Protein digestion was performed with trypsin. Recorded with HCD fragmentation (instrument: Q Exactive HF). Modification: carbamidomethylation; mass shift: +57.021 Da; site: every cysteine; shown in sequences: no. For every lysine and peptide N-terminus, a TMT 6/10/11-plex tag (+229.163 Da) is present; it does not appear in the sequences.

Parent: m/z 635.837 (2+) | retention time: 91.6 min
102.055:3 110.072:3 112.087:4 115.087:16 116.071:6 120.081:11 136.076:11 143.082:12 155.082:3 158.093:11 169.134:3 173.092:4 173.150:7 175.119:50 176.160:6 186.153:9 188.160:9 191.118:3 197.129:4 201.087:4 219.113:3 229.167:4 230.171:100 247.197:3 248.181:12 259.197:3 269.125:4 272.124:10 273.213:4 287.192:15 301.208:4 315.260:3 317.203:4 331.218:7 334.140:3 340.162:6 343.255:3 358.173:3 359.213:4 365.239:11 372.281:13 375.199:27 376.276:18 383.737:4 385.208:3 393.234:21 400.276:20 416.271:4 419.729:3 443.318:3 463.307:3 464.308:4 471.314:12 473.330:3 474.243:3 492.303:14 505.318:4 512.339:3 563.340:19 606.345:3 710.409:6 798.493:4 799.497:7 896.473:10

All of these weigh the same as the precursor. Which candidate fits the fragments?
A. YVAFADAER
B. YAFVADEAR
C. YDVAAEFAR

YVAFADAER, listed as A. Matches (b and y ions) = 7 for A, 5 for B and 2 for C.

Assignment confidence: near certain, 98%
Assigned peaks: y1 +R (175.119), y3 +AE (375.199), b1 +Y (393.234), b2 +V (492.303), b3 +A (563.340), b4 +F (710.409), b6 +AD (896.473), y1-NH3 (158.093), y3-NH3 (358.173), a1 (365.239), a2 (464.308), internal FAD (334.140), imm E (102.055), imm R-NH3 (112.087), imm F (120.081), imm Y (136.076), whole tag (230.171)